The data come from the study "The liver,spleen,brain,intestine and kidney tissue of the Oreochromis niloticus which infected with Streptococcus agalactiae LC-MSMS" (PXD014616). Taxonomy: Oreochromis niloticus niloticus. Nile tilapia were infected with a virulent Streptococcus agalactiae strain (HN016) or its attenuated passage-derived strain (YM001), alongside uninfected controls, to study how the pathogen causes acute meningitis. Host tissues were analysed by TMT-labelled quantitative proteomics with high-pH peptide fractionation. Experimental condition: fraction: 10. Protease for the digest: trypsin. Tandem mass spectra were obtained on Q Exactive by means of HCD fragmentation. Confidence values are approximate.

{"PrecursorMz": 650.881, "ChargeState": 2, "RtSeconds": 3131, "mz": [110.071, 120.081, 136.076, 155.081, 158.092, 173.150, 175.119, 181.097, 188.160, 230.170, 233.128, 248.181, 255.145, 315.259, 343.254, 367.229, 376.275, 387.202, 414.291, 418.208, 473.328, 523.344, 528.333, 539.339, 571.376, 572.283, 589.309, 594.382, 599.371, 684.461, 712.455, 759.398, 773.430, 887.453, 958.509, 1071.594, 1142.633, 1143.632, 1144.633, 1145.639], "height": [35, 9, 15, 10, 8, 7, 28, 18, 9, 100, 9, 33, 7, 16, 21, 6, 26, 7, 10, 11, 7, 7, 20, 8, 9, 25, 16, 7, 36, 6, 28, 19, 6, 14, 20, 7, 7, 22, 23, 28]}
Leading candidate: [TMT6plex]-LANALPGPYR (very strong, 99%)
Modified residues: a TMT 6/10/11-plex tag on the N-terminus; Formula: C57[13C]4H98N15[15N]O15; Theoretical neutral mass: 1299.7502 Da; Share of listed intensity explained: 54%; Bond coverage: 6 of 9; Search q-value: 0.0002; Protein: Vinculin (VCL, A0A669ED67); Position in protein: 529-538; Protein's organism: Oreochromis niloticus; Stretches of unproven order: P6-Y9
Interpreted peaks: y1 = 175.119 | y5 = 589.309 | y7 = 773.430 | y9 = 958.509 | b1 = 343.254 | b2 = 414.291 | b3 = 528.333 | b4 = 599.371 | b5 = 712.455 | y1-NH3 = 158.092 | y3-NH3 = 418.208 | y5-NH3 = 572.283 | a1 = 315.259 | a4 = 571.376 | a5 = 684.461 | imm(Y) = 136.076 | whole tag = 230.170